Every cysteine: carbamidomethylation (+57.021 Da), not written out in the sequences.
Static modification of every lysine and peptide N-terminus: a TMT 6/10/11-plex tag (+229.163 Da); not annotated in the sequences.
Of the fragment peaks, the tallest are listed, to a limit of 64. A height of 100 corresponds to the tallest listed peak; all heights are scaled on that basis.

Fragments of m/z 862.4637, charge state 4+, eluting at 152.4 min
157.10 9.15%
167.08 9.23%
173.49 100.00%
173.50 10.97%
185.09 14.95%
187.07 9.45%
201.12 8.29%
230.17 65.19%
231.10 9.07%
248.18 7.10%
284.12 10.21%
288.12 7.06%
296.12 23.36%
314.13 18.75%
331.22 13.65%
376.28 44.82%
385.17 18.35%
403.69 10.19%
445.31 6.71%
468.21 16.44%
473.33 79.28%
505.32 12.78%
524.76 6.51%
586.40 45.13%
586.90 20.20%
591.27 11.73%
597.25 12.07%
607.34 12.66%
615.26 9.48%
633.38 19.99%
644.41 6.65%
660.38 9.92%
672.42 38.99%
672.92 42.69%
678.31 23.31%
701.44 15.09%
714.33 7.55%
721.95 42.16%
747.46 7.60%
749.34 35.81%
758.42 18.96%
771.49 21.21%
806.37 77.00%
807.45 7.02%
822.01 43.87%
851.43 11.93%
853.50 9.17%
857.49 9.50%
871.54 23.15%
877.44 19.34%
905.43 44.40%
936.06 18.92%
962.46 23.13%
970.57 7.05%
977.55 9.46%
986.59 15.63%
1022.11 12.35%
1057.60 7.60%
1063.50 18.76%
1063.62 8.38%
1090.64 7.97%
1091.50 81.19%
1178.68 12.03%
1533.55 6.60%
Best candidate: CSNSAGVGEPSEATEVTVVGDKLDIPK (very high)
Elemental formula: C139[13C]12H251N34[15N]3O51S; Monoisotopic mass: 3445.8219 Da; Precursor error: +1.1 ppm; Matched intensity: 69%; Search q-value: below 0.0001; Neutral mass: 3445.826 Da; Stretches of unproven order: C1-N3, P10-E12, G20-L23, D24-I25
Peak identities:
| m/z | ion |
|---|---|
| 157.10 | internal GV |
| 167.08 | internal PS-H2O |
| 185.09 | internal PS |
| 187.07 | internal GE |
| 201.12 | internal VT |
| 230.17 | cleaved tag |
| 231.10 | internal TE |
| 284.12 | internal GEP |
| 288.12 | internal SEA |
| 296.12 | internal EPS-H2O |
| 314.13 | internal EPS |
| 376.28 | y1 |
| 385.17 | internal PSEA |
| 473.33 | y2 |
| 591.27 | b3 |
| 615.26 | internal PSEATE |
| 672.42 | y8^2 |
| 672.92 | y8^2 iso1 |
| 678.31 | b4 |
| 701.44 | y4 |
| 721.95 | y9^2 |
| 749.34 | b5 |
| 771.49 | y10^2 |
| 806.37 | b6 |
| 822.01 | y11^2 |
| 871.54 | y12^2 |
| 877.44 | a7 |
| 905.43 | b7 |
| 936.06 | y13^2 |
| 962.46 | b8 |
| 986.59 | y14^2 |
| 1022.11 | y15^2 |
| 1063.50 | a9 |
| 1091.50 | b9 |
| 1178.68 | y18^2 |
Likely also present: TLSEFGLIQEK (2+, m/z 862.01): y2 505.32, y3 633.38, b4 660.38, b5 807.45, b7 977.55, b8 1090.64

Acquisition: Sample: Sus scrofa domesticus. Digestion of the proteins employed trypsin. Setup: Orbitrap Fusion, HCD.